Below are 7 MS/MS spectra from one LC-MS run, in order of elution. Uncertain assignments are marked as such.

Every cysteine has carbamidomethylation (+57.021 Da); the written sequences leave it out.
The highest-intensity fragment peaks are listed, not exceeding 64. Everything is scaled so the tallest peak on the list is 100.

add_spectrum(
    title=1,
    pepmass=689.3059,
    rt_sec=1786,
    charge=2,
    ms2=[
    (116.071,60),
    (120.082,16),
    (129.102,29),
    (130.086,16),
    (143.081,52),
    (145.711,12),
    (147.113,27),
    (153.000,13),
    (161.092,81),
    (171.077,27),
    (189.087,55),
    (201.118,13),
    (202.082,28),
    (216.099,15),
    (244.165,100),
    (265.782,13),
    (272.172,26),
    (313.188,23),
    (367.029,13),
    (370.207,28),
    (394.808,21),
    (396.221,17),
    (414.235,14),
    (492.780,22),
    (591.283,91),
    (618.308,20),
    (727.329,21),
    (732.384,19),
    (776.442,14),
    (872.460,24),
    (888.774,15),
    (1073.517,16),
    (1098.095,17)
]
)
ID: STNSNFSKTS[Phospho]PK
ID confidence: very likely
Runners-up: STNSNFSKT[Phospho]SPK (long shot)
The fragments leave the site open.
Interpreted peaks under the best match: 120.082 imm(F) | 129.102 y1-H2O | 130.086 y1-NH3 | 147.113 y1 | 161.092 a2 | 171.077 b2-H2O | 189.087 b2 | 202.082 int. NS | 216.099 int. TN | 244.165 y2 | 313.188 y3-H3PO4 | 414.235 y4-H3PO4 | 727.329 y6 | 776.442 y7-H3PO4

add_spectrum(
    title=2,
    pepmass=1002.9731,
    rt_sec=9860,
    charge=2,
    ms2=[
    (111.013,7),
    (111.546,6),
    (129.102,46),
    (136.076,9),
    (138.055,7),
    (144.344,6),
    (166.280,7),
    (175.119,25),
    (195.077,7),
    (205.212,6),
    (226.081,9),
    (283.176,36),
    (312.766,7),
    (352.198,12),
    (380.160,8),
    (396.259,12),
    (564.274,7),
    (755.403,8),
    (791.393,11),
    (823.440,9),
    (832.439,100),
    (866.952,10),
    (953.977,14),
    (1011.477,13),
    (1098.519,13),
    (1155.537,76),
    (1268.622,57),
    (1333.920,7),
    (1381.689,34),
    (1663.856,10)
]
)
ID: SSS[Phospho]PGKLLGSGYGGLTGGSSR
ID confidence: very likely
Runners-up: S[Phospho]SSPGKLLGSGYGGLTGGSSR (long shot)
The fragments leave the site open.
Interpreted peaks under the best match: 136.076 imm(Y) | 175.119 y1 | 283.176 int. PGK | 396.259 int. PGKL | 564.274 y6 | 755.403 y16^2 | 791.393 y9 | 823.440 y18-H2O^2 | 832.439 y18^2 | 866.952 y19-H3PO4^2 | 953.977 p-H3PO4^2 | 1011.477 y11 | 1098.519 y12 | 1155.537 y13 | 1268.622 y14 | 1381.689 y15 | 1663.856 y18

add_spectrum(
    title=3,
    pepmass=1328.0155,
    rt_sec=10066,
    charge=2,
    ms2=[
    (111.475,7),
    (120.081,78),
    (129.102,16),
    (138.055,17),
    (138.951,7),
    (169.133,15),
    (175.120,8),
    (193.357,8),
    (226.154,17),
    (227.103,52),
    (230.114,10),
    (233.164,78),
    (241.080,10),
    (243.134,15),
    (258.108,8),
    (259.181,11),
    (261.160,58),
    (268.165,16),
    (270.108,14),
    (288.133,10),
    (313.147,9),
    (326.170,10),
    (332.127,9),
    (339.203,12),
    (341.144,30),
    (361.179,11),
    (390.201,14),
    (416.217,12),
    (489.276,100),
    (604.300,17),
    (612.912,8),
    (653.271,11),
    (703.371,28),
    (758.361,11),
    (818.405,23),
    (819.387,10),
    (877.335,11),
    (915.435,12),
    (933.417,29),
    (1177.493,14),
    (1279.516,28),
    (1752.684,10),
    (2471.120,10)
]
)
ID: FLESAAADFS[Phospho]DEDEDDDVDGREK
ID confidence: likely
Runners-up: FLES[Phospho]AAADFSDEDEDDDVDGREK (long shot)
The fragments leave the site open.
Interpreted peaks under the best match: 120.081 imm(F) | 129.102 y1-H2O | 230.114 int. SAA | 233.164 a2 | 243.134 int. LE | 258.108 int. AAD | 261.160 b2 | 390.201 b3 | 489.276 y4 | 604.300 y5 | 703.371 y6 | 818.405 y7 | 933.417 y8 | 1177.493 y10 | 1752.684 y15-H3PO4

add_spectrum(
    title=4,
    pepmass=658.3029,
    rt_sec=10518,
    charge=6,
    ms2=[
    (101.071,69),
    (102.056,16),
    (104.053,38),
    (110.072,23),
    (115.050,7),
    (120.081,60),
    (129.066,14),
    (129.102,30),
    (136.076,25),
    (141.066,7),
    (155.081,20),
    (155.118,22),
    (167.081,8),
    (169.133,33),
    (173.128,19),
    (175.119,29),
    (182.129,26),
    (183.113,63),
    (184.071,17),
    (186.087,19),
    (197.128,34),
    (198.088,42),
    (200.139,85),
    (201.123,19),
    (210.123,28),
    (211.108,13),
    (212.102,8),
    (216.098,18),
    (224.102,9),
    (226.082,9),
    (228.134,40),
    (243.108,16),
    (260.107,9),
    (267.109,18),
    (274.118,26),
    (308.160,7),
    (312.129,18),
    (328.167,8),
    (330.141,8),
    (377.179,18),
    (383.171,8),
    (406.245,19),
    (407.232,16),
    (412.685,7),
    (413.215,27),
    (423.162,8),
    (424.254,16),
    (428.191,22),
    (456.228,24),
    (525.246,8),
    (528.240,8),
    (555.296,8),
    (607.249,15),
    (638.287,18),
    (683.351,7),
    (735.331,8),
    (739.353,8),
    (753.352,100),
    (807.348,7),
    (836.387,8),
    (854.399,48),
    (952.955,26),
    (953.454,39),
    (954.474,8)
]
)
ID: QVPVMQGTGMQGASIQGGSQPGGFS[Phospho]PGQNQVTPQDHEK
ID confidence: likely
Runners-up: QVPVMQGTGMQGASIQGGS[Phospho]QPGGFSPGQNQVTPQDHEK (long shot); QVPVMQGTGMQGAS[Phospho]IQGGSQPGGFSPGQNQVTPQDHEK (long shot); QVPVMQGT[Phospho]GMQGASIQGGSQPGGFSPGQNQVTPQDHEK (long shot)
The fragments leave the site open.
Interpreted peaks under the best match: 101.071 a1 | 102.056 imm(E) | 104.053 imm(M) | 110.072 imm(H) | 115.050 int. GG | 120.081 imm(F) | 129.066 int. GA | 129.102 y1-H2O | 155.081 int. PG | 169.133 int. VP-CO | 173.128 int. SI-CO | 183.113 int. SI-H2O | 186.087 int. QG | 197.128 int. VP | 198.088 int. SQ-H2O | 200.139 a2 | 201.123 int. SI | 210.123 b2-H2O | 211.108 b2-NH3 | 212.102 int. PGG | 216.098 int. SQ | 228.134 b2 | 243.108 int. QN | 260.107 int. MQ | 267.109 int. HE | 308.160 b3-NH3 | 328.167 int. PVM | 330.141 int. QGGS | 377.179 y6^2 | 406.245 b4-H2O | 407.232 b4-NH3 | 413.215 y3 | 424.254 b4 | 428.191 int. GQNQ | 456.228 int. PVMQ | 528.240 y4 | 555.296 b5 | 607.249 int. PQDHE | 638.287 y5-H2O | 683.351 b6 | 739.353 y13^2 | 753.352 y6 | 836.387 y7-H2O | 854.399 y7 | 952.955 y18-H3PO4^2 | 953.454 y18-H3PO4^2 iso1

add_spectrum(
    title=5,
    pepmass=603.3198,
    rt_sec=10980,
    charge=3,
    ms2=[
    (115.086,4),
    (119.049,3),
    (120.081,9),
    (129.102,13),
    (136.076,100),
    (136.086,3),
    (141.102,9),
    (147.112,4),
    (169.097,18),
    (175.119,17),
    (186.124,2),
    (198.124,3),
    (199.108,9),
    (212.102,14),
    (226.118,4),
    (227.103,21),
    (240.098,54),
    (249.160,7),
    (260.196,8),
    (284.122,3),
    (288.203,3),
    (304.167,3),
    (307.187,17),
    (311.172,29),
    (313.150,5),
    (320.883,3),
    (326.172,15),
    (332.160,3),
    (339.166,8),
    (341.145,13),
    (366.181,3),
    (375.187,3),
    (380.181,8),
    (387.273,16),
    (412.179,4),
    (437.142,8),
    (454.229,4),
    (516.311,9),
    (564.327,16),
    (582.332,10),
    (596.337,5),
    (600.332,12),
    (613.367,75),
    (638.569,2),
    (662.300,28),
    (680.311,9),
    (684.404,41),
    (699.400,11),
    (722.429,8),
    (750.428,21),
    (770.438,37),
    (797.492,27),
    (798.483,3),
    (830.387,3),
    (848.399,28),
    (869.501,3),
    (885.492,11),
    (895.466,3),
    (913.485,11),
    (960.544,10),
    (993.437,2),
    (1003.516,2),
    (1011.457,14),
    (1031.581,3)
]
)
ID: RS[Phospho]VVGTPAYLAPEVLR
ID confidence: toss-up
Runners-up: RSVVGT[Phospho]PAYLAPEVLR (toss-up)
The fragments leave the site open.
Interpreted peaks under the best match: 136.076 imm(Y) | 141.102 int. PA-CO | 169.097 int. PA | 175.119 y1 | 199.108 int. TP | 227.103 int. PE | 288.203 y2 | 307.187 y5^2 | 326.172 int. PEV | 332.160 int. PAY | 380.181 b7-H2O^2 | 387.273 y3 | 516.311 y4 | 582.332 b6-H3PO4 | 596.337 y5-NH3 | 613.367 y5 | 662.300 b6-H2O | 680.311 b6 | 684.404 y6 | 750.428 b8-H3PO4 | 797.492 y7 | 830.387 b8-H2O | 848.399 b8 | 913.485 b9-H3PO4 | 960.544 y8 | 993.437 b9-H2O | 1011.457 b9 | 1031.581 y9

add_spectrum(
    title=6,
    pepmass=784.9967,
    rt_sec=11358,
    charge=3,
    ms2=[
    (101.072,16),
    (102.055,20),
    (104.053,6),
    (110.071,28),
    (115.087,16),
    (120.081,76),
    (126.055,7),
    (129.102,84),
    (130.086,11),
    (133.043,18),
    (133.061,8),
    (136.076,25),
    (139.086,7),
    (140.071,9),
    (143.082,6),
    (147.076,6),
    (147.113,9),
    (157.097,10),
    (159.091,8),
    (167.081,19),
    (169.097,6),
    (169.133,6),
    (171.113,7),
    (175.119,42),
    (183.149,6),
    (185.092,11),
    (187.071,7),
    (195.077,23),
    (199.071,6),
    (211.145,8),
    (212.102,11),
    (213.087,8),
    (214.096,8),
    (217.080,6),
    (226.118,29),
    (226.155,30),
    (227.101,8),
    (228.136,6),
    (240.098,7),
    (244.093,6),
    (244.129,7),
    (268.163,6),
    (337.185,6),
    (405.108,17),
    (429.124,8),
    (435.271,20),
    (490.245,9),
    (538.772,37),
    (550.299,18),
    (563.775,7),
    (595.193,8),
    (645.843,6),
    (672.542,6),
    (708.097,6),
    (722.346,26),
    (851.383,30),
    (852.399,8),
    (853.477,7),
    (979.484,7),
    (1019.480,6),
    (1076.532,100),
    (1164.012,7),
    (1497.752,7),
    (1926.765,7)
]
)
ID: QTS[Phospho]TDDECFIPKEGDDFLR
ID confidence: toss-up
Runners-up: QTST[Phospho]DDECFIPKEGDDFLR (toss-up)
The fragments leave the site open.
Interpreted peaks under the best match: 101.072 a1 | 102.055 imm(E) | 120.081 imm(F) | 133.043 imm(C(cam)) | 175.119 y1 | 183.149 int. IP-CO | 187.071 int. EG | 199.071 int. TD-H2O | 211.145 int. IP | 212.102 b2-H2O | 213.087 b2-NH3 | 217.080 int. TD | 226.155 int. PK | 405.108 int. DEC | 435.271 y3 | 490.245 y8^2 | 538.772 y9^2 | 550.299 y4 | 722.346 y6 | 851.383 y7 | 979.484 y8 | 1076.532 y9

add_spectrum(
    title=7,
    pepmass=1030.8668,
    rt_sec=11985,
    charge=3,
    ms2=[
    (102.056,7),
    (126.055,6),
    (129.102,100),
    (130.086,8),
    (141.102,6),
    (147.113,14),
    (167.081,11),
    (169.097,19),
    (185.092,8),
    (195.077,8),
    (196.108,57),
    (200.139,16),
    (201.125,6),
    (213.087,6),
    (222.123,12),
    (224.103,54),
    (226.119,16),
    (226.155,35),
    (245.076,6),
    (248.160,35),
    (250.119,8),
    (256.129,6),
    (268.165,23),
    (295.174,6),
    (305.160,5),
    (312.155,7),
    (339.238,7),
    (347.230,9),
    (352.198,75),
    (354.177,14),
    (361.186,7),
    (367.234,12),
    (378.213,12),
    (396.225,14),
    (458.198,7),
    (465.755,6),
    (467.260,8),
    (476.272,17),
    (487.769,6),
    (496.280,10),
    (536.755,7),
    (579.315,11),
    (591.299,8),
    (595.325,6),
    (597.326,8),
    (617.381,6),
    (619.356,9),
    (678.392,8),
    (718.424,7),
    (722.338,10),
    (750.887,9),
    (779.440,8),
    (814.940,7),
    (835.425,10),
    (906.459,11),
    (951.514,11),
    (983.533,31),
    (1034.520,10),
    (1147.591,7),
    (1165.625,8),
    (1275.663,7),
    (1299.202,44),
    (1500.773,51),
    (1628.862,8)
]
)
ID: TS[Phospho]PKPAVVETVTTAKPQQIQALMDEVTK
ID confidence: toss-up
Runners-up: T[Phospho]SPKPAVVETVTTAKPQQIQALMDEVTK (toss-up)
The fragments leave the site open.
Interpreted peaks under the best match: 102.056 imm(E) | 129.102 y1-H2O | 130.086 y1-NH3 | 147.113 y1 | 248.160 y2 | 268.165 int. PAV | 347.230 y3 | 354.177 int. PQQ | 367.234 int. PAVV | 396.225 b4-H3PO4 | 467.260 int. PQQI | 476.272 y4 | 496.280 int. PAVVE | 536.755 b10-H2O^2 | 591.299 y5 | 597.326 int. PAVVET | 722.338 y6 | 750.887 y13^2 | 814.940 y14^2 | 835.425 y7 | 906.459 y8 | 951.514 y17^2 | 1034.520 y9 | 1147.591 y10 | 1165.625 y21^2 | 1275.663 y11 | 1299.202 y24^2 | 1500.773 y13 | 1628.862 y14

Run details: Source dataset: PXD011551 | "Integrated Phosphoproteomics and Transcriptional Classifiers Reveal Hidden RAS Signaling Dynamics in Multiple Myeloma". The sample comes from Homo sapiens. Sample conditions: health: multiple myeloma; strain: MM.1S; extract: phosphopeptide enrichment (Fe3+-IMAC). The proteins were cleaved with trypsin. Peptides were fragmented with HCD and the spectra were recorded on Q Exactive Plus.